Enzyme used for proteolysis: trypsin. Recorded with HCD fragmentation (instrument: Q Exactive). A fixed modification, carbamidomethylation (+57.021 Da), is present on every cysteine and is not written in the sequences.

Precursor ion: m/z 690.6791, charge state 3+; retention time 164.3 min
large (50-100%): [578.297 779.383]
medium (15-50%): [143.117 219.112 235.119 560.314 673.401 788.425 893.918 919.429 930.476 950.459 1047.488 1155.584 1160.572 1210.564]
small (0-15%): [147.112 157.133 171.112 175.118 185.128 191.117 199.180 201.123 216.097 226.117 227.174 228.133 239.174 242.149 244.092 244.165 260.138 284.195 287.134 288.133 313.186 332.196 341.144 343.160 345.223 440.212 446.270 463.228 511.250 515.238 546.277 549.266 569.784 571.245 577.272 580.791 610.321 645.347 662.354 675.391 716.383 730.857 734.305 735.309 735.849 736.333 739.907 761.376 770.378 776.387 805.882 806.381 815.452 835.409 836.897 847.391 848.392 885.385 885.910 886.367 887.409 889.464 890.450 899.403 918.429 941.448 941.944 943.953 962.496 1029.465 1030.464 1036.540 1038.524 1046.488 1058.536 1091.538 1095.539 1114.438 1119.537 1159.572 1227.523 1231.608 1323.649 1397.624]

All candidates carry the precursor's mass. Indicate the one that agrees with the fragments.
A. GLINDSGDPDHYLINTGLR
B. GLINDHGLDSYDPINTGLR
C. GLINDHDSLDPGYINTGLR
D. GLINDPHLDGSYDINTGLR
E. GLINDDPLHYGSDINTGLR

Choose D, GLINDPHLDGSYDINTGLR. Count the b and y ions that match: 12 for A, 12 for B, 12 for C, 20 for D and 15 for E.

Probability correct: 0.99
Peak identities: 143.12 -> a2; 171.11 -> b2; 175.12 -> y1; 284.20 -> b3; 343.16 -> internal IND; 345.22 -> y3; 440.21 -> internal INDP; 446.27 -> y4; 463.23 -> internal DPHL; 511.25 -> y9-17^2; 560.31 -> y5; 610.32 -> b6; 673.40 -> y6; 730.86 -> y13^2; 770.38 -> y14-18^2; 779.38 -> y14^2; 788.43 -> y7; 836.90 -> y15^2; 893.92 -> y16^2; 941.45 -> y17-18^2; 941.94 -> y17-17^2; 950.46 -> y17^2; 1038.52 -> y9; 1091.54 -> a11; 1095.54 -> y10; 1119.54 -> b11; 1210.56 -> y11; 1323.65 -> y12; 1397.62 -> b13
Probably co-isolated: LLPQDVAVGWQR [z=2] - 227.17 -> b2; 546.28 -> y4; 645.35 -> y5; 716.38 -> y6; 815.45 -> y7; 930.48 -> y8; 1058.54 -> y9; 1155.58 -> y10